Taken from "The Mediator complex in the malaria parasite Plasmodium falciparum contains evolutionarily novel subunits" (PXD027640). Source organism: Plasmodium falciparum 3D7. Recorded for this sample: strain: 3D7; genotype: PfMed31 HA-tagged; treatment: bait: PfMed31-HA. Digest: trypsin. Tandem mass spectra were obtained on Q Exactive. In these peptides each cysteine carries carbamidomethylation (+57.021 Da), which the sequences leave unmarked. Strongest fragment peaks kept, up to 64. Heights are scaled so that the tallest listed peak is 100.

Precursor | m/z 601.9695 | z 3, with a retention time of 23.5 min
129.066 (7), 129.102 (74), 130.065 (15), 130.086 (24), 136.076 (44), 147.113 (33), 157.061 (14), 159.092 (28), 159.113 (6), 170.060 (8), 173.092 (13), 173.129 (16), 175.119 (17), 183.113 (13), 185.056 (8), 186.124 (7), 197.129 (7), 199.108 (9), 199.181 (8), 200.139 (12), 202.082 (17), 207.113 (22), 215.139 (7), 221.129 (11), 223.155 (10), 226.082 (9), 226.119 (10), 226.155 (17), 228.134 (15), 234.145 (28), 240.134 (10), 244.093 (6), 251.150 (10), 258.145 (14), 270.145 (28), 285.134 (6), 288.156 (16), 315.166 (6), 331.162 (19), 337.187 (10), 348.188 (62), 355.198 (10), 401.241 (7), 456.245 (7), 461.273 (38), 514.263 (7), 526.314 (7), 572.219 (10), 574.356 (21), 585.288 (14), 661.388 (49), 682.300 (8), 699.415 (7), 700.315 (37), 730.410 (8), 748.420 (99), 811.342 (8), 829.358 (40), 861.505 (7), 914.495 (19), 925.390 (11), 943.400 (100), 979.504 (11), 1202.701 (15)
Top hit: KPETEDENISSLINSK
Conf.: 99%
Other possibilities: nothing close
PTMs: none | Mass error: -1.7 ppm | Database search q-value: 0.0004 | Protein match: Inner membrane complex protein (PF3D7_0522600, Q8I3N7) | Organism: Plasmodium falciparum | Precursor neutral mass: 1802.887 Da
Peak identities: y1-H2O 129.102 | y1-NH3 130.086 | y1 147.113 | int(NI-CO) 200.139 | int(NS) 202.082 | int(EN-H2O) 226.082 | b2 226.155 | int(NI) 228.134 | y2 234.145 | int(EN) 244.093 | int(ISS-H2O) 270.145 | int(ISS) 288.156 | int(NIS) 315.166 | y3-NH3 331.162 | b3-H2O 337.187 | y3 348.188 | b3 355.198 | int(ISSL) 401.241 | b4 456.245 | y4 461.273 | int(PETED) 572.219 | y5 574.356 | b5 585.288 | y6 661.388 | b6-H2O 682.300 | b6 700.315 | y7-H2O 730.410 | y7 748.420 | b7-H2O 811.342 | b7 829.358 | y8 861.505 | b8-H2O 925.390 | b8 943.400